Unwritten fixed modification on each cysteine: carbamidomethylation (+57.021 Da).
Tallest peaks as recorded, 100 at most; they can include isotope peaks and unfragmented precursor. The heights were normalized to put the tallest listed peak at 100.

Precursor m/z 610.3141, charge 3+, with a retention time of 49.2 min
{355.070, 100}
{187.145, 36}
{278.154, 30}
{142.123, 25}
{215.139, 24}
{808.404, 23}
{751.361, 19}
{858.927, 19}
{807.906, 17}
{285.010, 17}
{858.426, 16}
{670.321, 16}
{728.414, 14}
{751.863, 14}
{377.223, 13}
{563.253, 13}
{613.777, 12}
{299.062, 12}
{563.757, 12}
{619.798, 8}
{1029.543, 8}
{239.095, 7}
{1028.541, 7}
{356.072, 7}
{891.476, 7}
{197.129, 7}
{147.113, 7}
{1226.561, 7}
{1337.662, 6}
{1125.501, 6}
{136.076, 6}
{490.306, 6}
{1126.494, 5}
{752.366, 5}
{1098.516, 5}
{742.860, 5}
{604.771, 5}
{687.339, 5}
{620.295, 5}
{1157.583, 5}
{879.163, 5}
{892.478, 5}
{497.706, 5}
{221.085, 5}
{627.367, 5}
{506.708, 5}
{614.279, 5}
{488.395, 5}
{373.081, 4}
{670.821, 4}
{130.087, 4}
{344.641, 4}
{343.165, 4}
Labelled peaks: 147.11 [y1 +K] | 278.15 [y2 +M] | 377.22 [y3 +V] | 490.31 [y4 +L] | 627.37 [y5 +H] | 728.41 [y6 +T] | 891.48 [y7 +Y] | 1028.54 [y8 +H] | 1157.58 [y9 +E] | 751.36 [y12++ +ENT] | 807.91 [y13++ +I] | 858.43 [y14++ +T] | 215.14 [b2 +IT] | 670.32 [b11++] | 130.09 [y1-NH3] | 197.13 [b2-H2O] | 187.15 [a2] | 136.08 [Imm-Y] | 670.82 [b11++ 13C] | 751.86 [y12++ 13C] | 752.37 [y12++ 13C2] | 808.40 [y13++ 13C] | 858.93 [y14++ 13C] | 892.48 [y7 13C] | 1029.54 [y8 13C]
Top hit: ITIENTEHYTHLVMK (0.99)
PTMs: none; Molecular formula: C81H129N21O25S; Calculated monoisotopic mass: 1827.9189 Da; Precursor mass error: +0.8 ppm; Matched intensity: 51%; Bonds covered: 12 of 14; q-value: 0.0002; Source protein: Titin (Ttn, A2ASS6); Position in protein: 32464-32478; Residues the ladder does not order: E4-T6

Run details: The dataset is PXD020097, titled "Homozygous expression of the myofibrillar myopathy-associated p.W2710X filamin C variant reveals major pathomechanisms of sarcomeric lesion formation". Organism of origin: Mus musculus. Recorded for this sample: material: soleus muscle fiber sarcoplasm, laser-microdissected; extract: tryptic digest. The proteins were cleaved with trypsin. The data come from Q Exactive.